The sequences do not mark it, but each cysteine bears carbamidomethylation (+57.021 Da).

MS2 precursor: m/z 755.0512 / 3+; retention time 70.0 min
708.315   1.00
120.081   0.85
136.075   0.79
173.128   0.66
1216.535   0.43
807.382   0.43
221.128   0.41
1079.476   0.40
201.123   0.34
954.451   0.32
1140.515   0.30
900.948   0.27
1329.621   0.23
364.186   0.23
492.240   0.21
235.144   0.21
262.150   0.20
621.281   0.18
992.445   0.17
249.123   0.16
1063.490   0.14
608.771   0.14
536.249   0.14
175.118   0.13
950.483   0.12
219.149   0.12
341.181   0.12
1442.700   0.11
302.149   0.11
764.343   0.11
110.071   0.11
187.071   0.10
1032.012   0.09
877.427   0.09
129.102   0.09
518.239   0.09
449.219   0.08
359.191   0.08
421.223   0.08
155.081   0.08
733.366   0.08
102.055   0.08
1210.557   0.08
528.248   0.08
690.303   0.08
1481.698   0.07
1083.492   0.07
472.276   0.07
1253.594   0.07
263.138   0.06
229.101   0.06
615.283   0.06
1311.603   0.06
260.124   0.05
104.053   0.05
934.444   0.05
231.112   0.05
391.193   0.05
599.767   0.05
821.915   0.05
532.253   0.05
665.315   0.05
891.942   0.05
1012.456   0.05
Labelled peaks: 175.118 (y1); 733.366 (y6); 992.445 (y9); 1079.476 (y10); 1216.535 (y11); 608.771 (y11²⁺); 1329.621 (y12); 665.315 (y12²⁺); 1442.700 (y13); 821.915 (y15²⁺); 900.948 (y17²⁺); 950.483 (y18²⁺); 1032.012 (y19²⁺); 201.123 (b2); 364.186 (b3); 599.767 (y11-H2O²⁺); 1311.603 (y12-H2O); 891.942 (y17-H2O²⁺); 173.128 (a2); 235.144 (YV-CO internal); 260.124 (SAT internal); 263.138 (YV internal); 359.191 (VSAT internal); 102.055 (immonium E); 104.053 (immonium M); 110.071 (immonium H); 136.075 (immonium Y)
Peptide: SLYVSATVILHSGSDMVQAER
Match probability: 99%
Mods: none
Chemical formula: C97H159N27O33S
Error: +0.1 ppm
Bonds covered: 11 of 20
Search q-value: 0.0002
Protein: Complement C3 (C3, P01024)
Residues: 323-343
Precursor neutral mass: 2262.132 Da
Residues whose order the peaks leave open: S1-L2, S5-A6, T7-V8, G13-D15, M16-E20
Probably co-isolated: TFPGFFSPMLGEFVSETESR (3+), giving 249.123 (b2); 262.150 (y2); 391.193 (y3); 492.240 (y4); 621.281 (y5); 708.315 (y6); 807.382 (y7); 954.451 (y8); 1012.456 (b9); 1083.492 (y9); 1140.515 (y10); 1253.594 (y11); 1481.698 (y13)

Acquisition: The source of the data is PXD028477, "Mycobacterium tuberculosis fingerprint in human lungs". Species listed for the study: Homo sapiens and Mycobacterium tuberculosis H37Rv. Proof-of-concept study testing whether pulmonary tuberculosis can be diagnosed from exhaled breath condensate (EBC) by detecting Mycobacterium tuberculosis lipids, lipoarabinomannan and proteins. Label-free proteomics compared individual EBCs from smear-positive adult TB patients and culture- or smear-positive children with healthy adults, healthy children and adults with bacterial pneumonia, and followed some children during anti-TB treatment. EBC lyophilised; 35 µg protein in 5% SDS, TCEP/chloroacetamide, S-Trap trypsin digestion; nanoLC C18 50 cm, 60 min gradient, Q Exactive HF-X DDA top12 HCD; Mascot search against human and M. tuberculosis H37Rv. Sample details: material: exhaled breath condensate; extract: total protein, trypsin digest. Protease for the digest: trypsin. The experiment used Q Exactive HF-X as its mass spectrometer.